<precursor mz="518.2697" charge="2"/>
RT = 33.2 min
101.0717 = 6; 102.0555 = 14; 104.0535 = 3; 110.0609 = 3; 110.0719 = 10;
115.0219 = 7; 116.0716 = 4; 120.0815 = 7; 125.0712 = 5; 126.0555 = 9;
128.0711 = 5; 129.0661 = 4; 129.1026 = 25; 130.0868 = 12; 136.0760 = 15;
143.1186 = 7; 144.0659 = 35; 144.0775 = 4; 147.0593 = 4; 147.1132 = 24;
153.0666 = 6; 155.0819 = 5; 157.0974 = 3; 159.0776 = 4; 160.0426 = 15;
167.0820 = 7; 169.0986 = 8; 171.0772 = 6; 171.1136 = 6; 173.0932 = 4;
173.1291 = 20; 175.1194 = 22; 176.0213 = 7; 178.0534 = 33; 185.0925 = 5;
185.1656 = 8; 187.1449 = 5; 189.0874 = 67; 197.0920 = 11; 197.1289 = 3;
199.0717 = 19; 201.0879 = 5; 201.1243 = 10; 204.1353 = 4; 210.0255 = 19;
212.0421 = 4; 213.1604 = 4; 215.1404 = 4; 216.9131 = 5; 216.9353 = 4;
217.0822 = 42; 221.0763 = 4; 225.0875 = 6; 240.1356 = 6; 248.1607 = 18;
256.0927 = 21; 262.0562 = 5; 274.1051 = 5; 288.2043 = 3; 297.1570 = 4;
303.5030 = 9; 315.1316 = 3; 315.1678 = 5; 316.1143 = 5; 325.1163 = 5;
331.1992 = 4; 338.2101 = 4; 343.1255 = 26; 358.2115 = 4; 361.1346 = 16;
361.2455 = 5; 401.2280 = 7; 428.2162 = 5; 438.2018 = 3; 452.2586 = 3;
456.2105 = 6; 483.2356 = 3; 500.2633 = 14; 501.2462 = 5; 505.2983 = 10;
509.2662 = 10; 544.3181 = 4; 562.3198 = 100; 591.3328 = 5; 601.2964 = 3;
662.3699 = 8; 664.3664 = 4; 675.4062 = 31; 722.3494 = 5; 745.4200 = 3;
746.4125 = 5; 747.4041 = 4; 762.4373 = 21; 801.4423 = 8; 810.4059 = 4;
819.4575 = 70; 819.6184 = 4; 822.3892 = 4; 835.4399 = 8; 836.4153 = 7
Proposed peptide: DTGSIGGSITK [0.99]
Theoretical neutral mass: 1034.5244 Da
Mass error: +0.4 ppm
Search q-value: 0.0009
Neutral mass: 1034.525 Da
Order taken from the database: D1-T2, G7-S8
Annotated peaks: y1 at 147.1132, y2 at 248.1607, y3 at 361.2455, y5 at 505.2983, y6 at 562.3198, y7 at 675.4062, y7++ at 338.2101, y8 at 762.4373, y9 at 819.4575, b2 at 217.0822, b3 at 274.1051, b4 at 361.1346, y1-H2O at 129.1026, y1-NH3 at 130.0868, y9-H2O at 801.4423, y9-H2O++ at 401.2280, b2-H2O at 199.0717, b3-H2O at 256.0927, b4-H2O at 343.1255, b5-H2O at 456.2105, a2 at 189.0874, p-H2O++ at 509.2662, internal IG-CO at 143.1186, internal TG at 159.0776, internal IG at 171.1136, internal SI-CO at 173.1291, internal IT-CO at 187.1449, internal IT-H2O at 197.1289, internal SI at 201.1243, internal IT at 215.1404, internal GSIG at 315.1678

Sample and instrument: The sample analysed here came from Cohnella sp. The protein sample was treated with trypsin for digestion. The measurements used Q Exactive HF as the mass spectrometer and HCD for fragmentation.